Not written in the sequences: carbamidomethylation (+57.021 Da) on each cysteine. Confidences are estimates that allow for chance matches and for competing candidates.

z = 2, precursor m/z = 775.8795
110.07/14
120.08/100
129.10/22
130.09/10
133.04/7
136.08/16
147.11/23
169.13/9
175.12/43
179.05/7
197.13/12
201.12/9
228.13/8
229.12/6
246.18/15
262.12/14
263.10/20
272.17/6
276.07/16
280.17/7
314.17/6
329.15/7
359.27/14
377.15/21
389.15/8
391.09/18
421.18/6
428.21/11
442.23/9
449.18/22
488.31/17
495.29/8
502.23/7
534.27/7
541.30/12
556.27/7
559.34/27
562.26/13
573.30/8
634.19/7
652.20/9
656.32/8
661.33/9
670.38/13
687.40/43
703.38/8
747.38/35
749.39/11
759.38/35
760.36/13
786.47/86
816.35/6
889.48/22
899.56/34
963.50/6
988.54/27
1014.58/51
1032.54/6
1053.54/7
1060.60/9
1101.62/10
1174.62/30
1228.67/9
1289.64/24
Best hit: GGFDCDIVQAEIVK
Confidence: confident, 99%
Modifications: only the fixed ones; Monoisotopic mass: 1549.7446 Da; Precursor mass error: -0.1 ppm; Matched intensity: 65%; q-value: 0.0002; Neutral mass: 1549.744 Da; Peptide ends: one end was not made by the enzyme; Stretches of unproven order: G2-F3
Annotation:
110.07/14 (?)
120.08/100 (imm(F))
129.10/22 (y1-18)
130.09/10 (y1-17)
133.04/7 (imm(C(cam)))
136.08/16 (?)
147.11/23 (y1)
169.13/9 (?)
175.12/43 (?)
179.05/7 (?)
197.13/12 (?)
201.12/9 (DI-28 internal)
228.13/8 (VQ internal)
229.12/6 (DI internal)
246.18/15 (y2)
262.12/14 (b3)
263.10/20 (FD internal)
272.17/6 (?)
276.07/16 (DC internal)
280.17/7 (?)
314.17/6 (AEI internal)
329.15/7 (QAE internal)
359.27/14 (y3)
377.15/21 (b4)
389.15/8 (CDI internal)
391.09/18 (DCD internal)
421.18/6 (?)
428.21/11 (VQAE internal)
442.23/9 (QAEI internal)
449.18/22 (?)
488.31/17 (y4)
495.29/8 (?)
502.23/7 (?)
534.27/7 (?)
541.30/12 (?)
556.27/7 (?)
559.34/27 (y5)
562.26/13 (?)
573.30/8 (?)
634.19/7 (b6-18)
652.20/9 (b6)
656.32/8 (?)
661.33/9 (?)
670.38/13 (y6-17)
687.40/43 (y6)
703.38/8 (?)
747.38/35 (y13^2)
749.39/11 (?)
759.38/35 (?)
760.36/13 (?)
786.47/86 (y7)
816.35/6 (?)
889.48/22 (?)
899.56/34 (y8)
963.50/6 (?)
988.54/27 (?)
1014.58/51 (y9)
1032.54/6 (?)
1053.54/7 (?)
1060.60/9 (?)
1101.62/10 (?)
1174.62/30 (y10)
1228.67/9 (?)
1289.64/24 (y11)

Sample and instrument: The digestion used trypsin. Measurements were performed with Orbitrap Exploris 480 as the instrument.